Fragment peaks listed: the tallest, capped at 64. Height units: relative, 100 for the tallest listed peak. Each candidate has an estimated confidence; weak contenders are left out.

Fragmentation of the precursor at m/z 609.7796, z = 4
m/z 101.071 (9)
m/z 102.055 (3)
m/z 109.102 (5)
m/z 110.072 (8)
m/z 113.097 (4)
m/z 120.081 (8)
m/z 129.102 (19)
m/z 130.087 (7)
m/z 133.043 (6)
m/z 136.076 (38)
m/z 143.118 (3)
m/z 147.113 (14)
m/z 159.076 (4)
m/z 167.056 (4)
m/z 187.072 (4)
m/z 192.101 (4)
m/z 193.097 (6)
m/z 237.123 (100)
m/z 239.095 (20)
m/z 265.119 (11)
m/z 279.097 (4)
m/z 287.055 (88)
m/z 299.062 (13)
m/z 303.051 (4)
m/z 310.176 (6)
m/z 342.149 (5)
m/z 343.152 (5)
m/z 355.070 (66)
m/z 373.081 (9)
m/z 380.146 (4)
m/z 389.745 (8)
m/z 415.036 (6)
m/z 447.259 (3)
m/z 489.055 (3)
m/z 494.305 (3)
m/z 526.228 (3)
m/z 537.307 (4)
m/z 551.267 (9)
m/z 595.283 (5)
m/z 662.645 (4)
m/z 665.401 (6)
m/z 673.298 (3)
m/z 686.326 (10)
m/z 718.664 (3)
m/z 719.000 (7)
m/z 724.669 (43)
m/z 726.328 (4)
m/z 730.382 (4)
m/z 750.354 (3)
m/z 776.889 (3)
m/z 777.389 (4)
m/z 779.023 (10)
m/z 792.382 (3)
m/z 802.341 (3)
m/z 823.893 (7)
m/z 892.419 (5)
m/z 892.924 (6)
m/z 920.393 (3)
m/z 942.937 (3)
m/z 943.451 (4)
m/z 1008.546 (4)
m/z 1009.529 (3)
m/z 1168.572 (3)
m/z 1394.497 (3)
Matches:
1. TYDATTHFETTC[Carbamidomethyl]DDIKNIYK	99%
Mods: carbamidomethylation on C12
Formula: C106H158N26O38S
Calculated mass: 2435.0951 Da
Bonds covered: 16 of 19
Protein match: Rab GDP dissociation inhibitor beta (GDI2, P50395)
Residues: 403-422
Neutral mass: 2435.089 Da
Order not shown by the fragments: E9-T11, N17-I18
Peak labels:
m/z 101.071 (9) unassigned
m/z 102.055 (3) imm E
m/z 109.102 (5) unassigned
m/z 110.072 (8) imm H
m/z 113.097 (4) unassigned
m/z 120.081 (8) imm F
m/z 129.102 (19) y1-H2O
m/z 130.087 (7) y1-NH3
m/z 133.043 (6) imm C(cam)
m/z 136.076 (38) imm Y
m/z 143.118 (3) unassigned
m/z 147.113 (14) y1
m/z 159.076 (4) internal-DA-CO
m/z 167.056 (4) unassigned
m/z 187.072 (4) internal-DA
m/z 192.101 (4) unassigned
m/z 193.097 (6) unassigned
m/z 237.123 (100) a2
m/z 239.095 (20) unassigned
m/z 265.119 (11) b2
m/z 279.097 (4) internal-YD
m/z 287.055 (88) unassigned
m/z 299.062 (13) unassigned
m/z 303.051 (4) unassigned
m/z 310.176 (6) y2
m/z 342.149 (5) unassigned
m/z 343.152 (5) unassigned
m/z 355.070 (66) unassigned
m/z 373.081 (9) unassigned
m/z 380.146 (4) b3
m/z 389.745 (8) y6^2
m/z 415.036 (6) unassigned
m/z 447.259 (3) y7^2
m/z 489.055 (3) unassigned
m/z 494.305 (3) unassigned
m/z 526.228 (3) unassigned
m/z 537.307 (4) y4
m/z 551.267 (9) unassigned
m/z 595.283 (5) y14^3
m/z 662.645 (4) y16^3
m/z 665.401 (6) y5
m/z 673.298 (3) unassigned
m/z 686.326 (10) y17^3
m/z 718.664 (3) unassigned
m/z 719.000 (7) unassigned
m/z 724.669 (43) y18^3
m/z 726.328 (4) unassigned
m/z 730.382 (4) unassigned
m/z 750.354 (3) y12^2
m/z 776.889 (3) unassigned
m/z 777.389 (4) unassigned
m/z 779.023 (10) y19^3
m/z 792.382 (3) unassigned
m/z 802.341 (3) unassigned
m/z 823.893 (7) y13^2
m/z 892.419 (5) y14^2
m/z 892.924 (6) y14^2 M+1
m/z 920.393 (3) unassigned
m/z 942.937 (3) y15^2
m/z 943.451 (4) unassigned
m/z 1008.546 (4) y8
m/z 1009.529 (3) unassigned
m/z 1168.572 (3) y9
m/z 1394.497 (3) unassigned

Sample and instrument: The sample under study is from Homo sapiens. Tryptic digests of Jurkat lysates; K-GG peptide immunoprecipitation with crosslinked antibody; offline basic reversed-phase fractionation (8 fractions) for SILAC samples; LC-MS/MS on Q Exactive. Recorded for this sample: extract: K-GG peptide immunoprecipitation; treatment: none. The sample was digested using trypsin. Fragmentation was done with HCD.